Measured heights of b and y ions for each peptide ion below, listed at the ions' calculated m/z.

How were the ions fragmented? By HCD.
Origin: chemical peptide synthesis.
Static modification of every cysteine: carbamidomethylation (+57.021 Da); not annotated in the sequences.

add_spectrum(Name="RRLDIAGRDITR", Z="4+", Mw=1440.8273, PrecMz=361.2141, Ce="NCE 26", mz=np.array([451.26,271.16,394.72,359.20,351.87,429.25,389.25,276.17,313.53,504.28,175.12,423.25,508.78,565.32,391.74,363.22,157.11,327.71,389.56,313.21,301.18,213.65]), intensity=np.array([100,96,59,26,25,25,21,19,13,13,12,10,10,8,6,5,5,3,2,2,2,2]), assignment=["y8^2","b4^2","y7^2","y6^2","b9^3","y11^3","y3","y2","b8^3","y4","y1","b11^3","y9^2","y10^2","b7^2","b6^2","b2^2","b5^2","b10^3","b2","y8^3","b3^2"])

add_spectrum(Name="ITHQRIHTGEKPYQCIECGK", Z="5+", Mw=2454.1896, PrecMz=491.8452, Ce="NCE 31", mz=np.array([493.21,364.16,147.11,659.32,617.31,587.31,204.13,606.29,521.28,766.32,563.97,702.01,215.14,443.75]), intensity=np.array([100,71,65,54,39,39,28,26,26,21,19,18,18,9]), assignment=["y4","y3","y1","y16^3","b15^3","b10^2","y2","y5","b13^3","y6","b14^3","y17^3","b2","b7^2"])

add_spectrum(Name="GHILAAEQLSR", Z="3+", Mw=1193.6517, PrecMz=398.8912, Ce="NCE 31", mz=np.array([375.24,503.29,492.29,262.15,175.12,563.33,308.17,195.09,421.26,632.34,692.37]), intensity=np.array([100,98,95,91,86,76,72,50,38,20,16]), assignment=["y3","y4","b5","y2","y1","b6","b3","b2","b4","y5","b7"])

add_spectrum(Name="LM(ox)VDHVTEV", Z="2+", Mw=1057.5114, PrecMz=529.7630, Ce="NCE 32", mz=np.array([612.28,118.09,711.35,798.40,261.13,941.44,945.43,812.40,699.33,306.64,406.70,356.18,471.22,247.13,348.18,475.22,360.20]), intensity=np.array([100,74,61,60,52,45,44,44,36,31,28,23,20,16,16,7,6]), assignment=["b5","y1","b6","y7","b2","b8","y8","b7","y6","b5^2","b7^2","b6^2","b8^2","y2","y3","b4","b3"])

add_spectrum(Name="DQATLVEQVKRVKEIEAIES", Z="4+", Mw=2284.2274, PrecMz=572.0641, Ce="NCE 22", mz=np.array([244.09,681.39,106.05,727.40,684.39,684.39,553.31,646.69,969.54,235.09,657.71,315.13,748.43,416.18,529.26,586.33,510.29,628.33]), intensity=np.array([100,87,86,67,54,54,41,40,39,31,20,19,12,8,6,5,4,4]), assignment=["b2","y18^3","y1","b19^3","b12^2","b18^3","y14^3","b17^3","b17^2","y2","y17^3","b3","b13^2","b4","b5","y15^3","y13^3","b6"])

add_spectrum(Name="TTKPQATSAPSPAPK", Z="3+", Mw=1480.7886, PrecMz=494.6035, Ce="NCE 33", mz=np.array([596.34,298.67,412.26,754.41,244.17,147.11,499.29,627.35,203.10,667.38,640.35,815.43,855.46,576.31]), intensity=np.array([100,44,43,36,35,21,19,15,9,9,8,8,7,5]), assignment=["y6","y6^2","y4","y8","y2","y1","y5","b6","b2","y7","y13^2","b8","y9","y12^2"])

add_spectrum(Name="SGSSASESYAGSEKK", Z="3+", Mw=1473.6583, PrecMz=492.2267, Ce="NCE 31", mz=np.array([548.30,619.34,145.06,147.11,869.44,622.29,665.81,543.26,782.40,578.78,694.32,1085.51,275.21,998.48,435.22,232.09,310.17,499.74]), intensity=np.array([100,99,84,74,57,54,46,45,45,39,36,33,29,22,22,11,7,7]), assignment=["y5","y6","b2","y1","y8","y12^2","y13^2","y10^2","y7","y11^2","y14^2","y10","y2","y9","y8^2","b3","y6^2","y9^2"])

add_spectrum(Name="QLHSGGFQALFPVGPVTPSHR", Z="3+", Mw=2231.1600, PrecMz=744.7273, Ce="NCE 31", mz=np.array([1046.57,850.45,523.79,793.43,463.73,926.45,597.31,597.32,428.21,1039.53,1186.60,496.26,949.52,425.73,175.12,855.41,1193.64,727.35,520.27,397.22,696.38,242.15,312.18]), intensity=np.array([100,68,51,44,43,41,34,34,33,30,28,26,21,19,16,14,14,12,12,11,7,5,3]), assignment=["y10","y8","y10^2","y7","b9^2","b9","y5","y11^2","b8^2","b10","b11","y4","y9","y8^2","y1","b8","y11","b7","b10^2","y7^2","y6","b2","y2"])

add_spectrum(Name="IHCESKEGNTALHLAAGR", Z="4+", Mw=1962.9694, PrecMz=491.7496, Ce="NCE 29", mz=np.array([571.95,374.21,251.15,487.30,617.64,312.68,540.80,624.36,605.32,614.27,493.23,303.18,670.82,475.59,739.35,175.12,404.74,737.44,712.88,369.22,455.27,627.26,518.61,411.18,755.35,554.61,446.58,442.70,578.76,777.41,540.22,530.93,669.37,232.14,244.15,512.29]), intensity=np.array([100,60,52,50,41,33,26,25,22,19,19,17,15,15,11,9,8,8,7,7,7,6,6,5,5,5,3,3,3,3,3,3,3,3,3,3]), assignment=["y16^3","y4","b2","y5","y17^3","y6^2","y11^2","y6","y12^2","b11^2","b13^3","y3","b12^2","y14^3","b13^2","y1","y8^2","y7","y14^2","y7^2","y9^2","b5","y15^3","b3","b6","b15^3","y13^3","b7^2","b10^2","y15^2","b4","b14^3","y13^2","y2","y5^2","y10^2"])

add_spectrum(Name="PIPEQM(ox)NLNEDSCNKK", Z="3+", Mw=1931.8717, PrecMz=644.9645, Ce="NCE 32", mz=np.array([861.87,211.14,994.43,636.31,751.34,880.38,147.11,748.83,1107.51,1221.55,826.38,497.72,275.21,813.35,549.28,554.26,389.25,565.30,918.42,376.17,611.28]), intensity=np.array([100,33,27,24,14,13,11,7,7,7,7,6,6,6,5,5,5,5,4,3,3]), assignment=["y14^2","b2","y8","y5","y6","y7","y1","y12^2","y9","y10","b7","y8^2","y2","y13^2","y4","y9^2","y3","b5","y15^2","y6^2","y10^2"])

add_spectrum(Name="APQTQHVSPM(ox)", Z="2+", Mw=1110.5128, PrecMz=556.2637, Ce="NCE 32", mz=np.array([263.11,350.14,166.05,520.75,849.42,663.32,762.39,815.37,169.10,943.43,586.27,526.26,297.16,425.21,398.20,714.32,473.74,449.21,332.16,1040.48]), intensity=np.array([100,24,20,18,17,13,10,10,8,5,4,4,2,2,2,2,2,1,1,1]), assignment=["y2","y3","y1","y9^2","b8","b6","b7","y7","b2","y8","y5","b5","b3","b8^2","b4","y6","b9^2","y4","b6^2","y9"])

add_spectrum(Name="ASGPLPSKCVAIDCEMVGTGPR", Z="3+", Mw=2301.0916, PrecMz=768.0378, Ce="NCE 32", mz=np.array([487.26,1121.47,717.37,586.33,1006.44,846.41,1068.55,1234.56,329.19,426.23,997.51,938.94,898.45,1305.59,430.24,1181.63,175.12,499.26,534.78,272.17,1072.52,1296.66,159.08,449.73,503.73,738.41,313.15,591.32,846.90,793.37,648.83,610.32,216.10,653.30]), intensity=np.array([100,86,64,62,50,42,38,22,21,21,19,17,16,15,14,12,12,10,9,9,8,8,6,6,6,6,5,5,4,4,4,3,2,2]), assignment=["y5","y10","y7","y6","y9","y8","b11","y11","y3","b5","b10","y17^2","b9","y12","y4","b12","y1","b10^2","b11^2","y2","y20^2","b13","b2","b9^2","y9^2","b8","b4","b12^2","y15^2","b15^2","b13^2","b7","b3","y12^2"])